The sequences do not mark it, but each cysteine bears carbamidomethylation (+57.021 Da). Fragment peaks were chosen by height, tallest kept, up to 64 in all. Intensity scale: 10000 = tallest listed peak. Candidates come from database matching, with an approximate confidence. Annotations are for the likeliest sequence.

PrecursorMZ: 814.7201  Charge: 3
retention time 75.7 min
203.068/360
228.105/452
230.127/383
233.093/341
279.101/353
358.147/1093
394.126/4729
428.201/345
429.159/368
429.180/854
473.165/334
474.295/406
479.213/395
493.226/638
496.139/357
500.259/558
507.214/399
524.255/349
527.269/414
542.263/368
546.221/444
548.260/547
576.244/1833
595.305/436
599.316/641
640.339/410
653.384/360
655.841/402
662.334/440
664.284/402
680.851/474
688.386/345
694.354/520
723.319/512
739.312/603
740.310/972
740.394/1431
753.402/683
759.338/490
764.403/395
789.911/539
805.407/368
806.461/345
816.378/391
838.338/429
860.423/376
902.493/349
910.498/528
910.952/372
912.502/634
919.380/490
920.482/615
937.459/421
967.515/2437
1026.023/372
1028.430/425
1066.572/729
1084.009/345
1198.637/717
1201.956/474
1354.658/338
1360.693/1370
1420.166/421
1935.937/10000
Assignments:
b2 279.101
b3 394.126
internal PEMA 429.180
y4 474.295
a4 479.213
b4 507.214
y11 2+ 599.316
y12 2+ 680.851
internal PEMAFY 739.312
y6 740.394
y14 2+ 789.911
y8 910.498
y16-H2O 2+ 910.952
y9 967.515
y10 1066.572
b19 2+ 1084.009
y12 1360.693
y17 1935.937
Rank 1: YDDLPEMAFYMVGGIHEVVEK
Assignment confidence: very strong, 99%
Molecular formula: C111H164N24O34S2
Theoretical neutral mass: 2441.1283 Da
Mass error: +4.2 ppm
Matched intensity: 54%
Bond coverage: 12 of 20
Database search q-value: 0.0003
Protein match: ATP synthase subunit beta, mitochondrial (ATP2, P38482)
Measured neutral mass: 2441.138 Da
Order not shown by the fragments: Y1-D2, P5-M7, A8-F9, G14-I15, H16-E17, E20-K21

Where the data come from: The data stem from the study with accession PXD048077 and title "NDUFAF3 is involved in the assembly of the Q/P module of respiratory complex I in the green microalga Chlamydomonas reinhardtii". The sample originates from Chlamydomonas reinhardtii. Sample details: material: purified mitochondria; extract: immunoprecipitation eluate. The digest was prepared with trypsin. Source instrument: Q Exactive.